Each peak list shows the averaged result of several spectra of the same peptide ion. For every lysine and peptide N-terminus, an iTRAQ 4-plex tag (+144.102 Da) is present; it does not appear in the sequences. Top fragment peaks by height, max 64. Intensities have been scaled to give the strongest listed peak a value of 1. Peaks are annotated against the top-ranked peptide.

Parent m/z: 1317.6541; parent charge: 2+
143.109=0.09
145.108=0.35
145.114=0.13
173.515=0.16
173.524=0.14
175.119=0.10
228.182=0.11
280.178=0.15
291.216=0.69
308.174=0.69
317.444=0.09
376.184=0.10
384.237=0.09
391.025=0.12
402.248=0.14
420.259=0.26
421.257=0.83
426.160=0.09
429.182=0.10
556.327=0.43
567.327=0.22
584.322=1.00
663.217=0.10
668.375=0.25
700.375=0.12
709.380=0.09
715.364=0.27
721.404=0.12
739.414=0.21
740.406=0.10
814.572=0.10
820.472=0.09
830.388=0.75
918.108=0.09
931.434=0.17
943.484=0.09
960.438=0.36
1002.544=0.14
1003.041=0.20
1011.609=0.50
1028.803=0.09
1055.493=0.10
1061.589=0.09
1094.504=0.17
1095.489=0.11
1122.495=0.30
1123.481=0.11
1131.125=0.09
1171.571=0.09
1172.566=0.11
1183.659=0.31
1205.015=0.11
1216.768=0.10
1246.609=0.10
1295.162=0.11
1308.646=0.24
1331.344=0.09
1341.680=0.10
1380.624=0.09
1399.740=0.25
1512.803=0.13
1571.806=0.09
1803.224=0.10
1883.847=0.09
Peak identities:
y1 +K: 291.216
y2 +E: 420.259
y3 +F: 567.327
y4 +T: 668.375
y5 +A: 739.414
y6 +K: 1011.609
y8 +GD: 1183.659
y10 +SE: 1399.740
y10 2+: 700.375
y11 +L: 1512.803
b1 +Y: 308.174
b2 +L: 421.257
b3 +Y: 584.322
b4 +M: 715.364
b5 +D: 830.388
b7 +EY: 1122.495
b17 2+: 1172.566
y2-H2O: 402.248
y5-H2O: 721.404
a1: 280.178
a3: 556.327
a7: 1094.504
prec-H2O 2+: 1308.646
whole tag: 145.108
y5 13C: 740.406
b7 13C: 1123.481
Peptide: YLYMDEYLSEGDKATFEK - 99%
Mods: only the fixed ones | Molecular formula: C112[13C]9H180N23[15N]3O37S | Matched intensity: 67% | Backbone bonds with an ion: 14 of 17 | Protein: High molecular weight rhoptry protein 2 (RhopH2, C0H571) | Species: Plasmodium falciparum | Stretches of unproven order: E6-Y7, S9-E10, G11-D12

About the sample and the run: Species of origin: Plasmodium falciparum. Peptides were fragmented with HCD.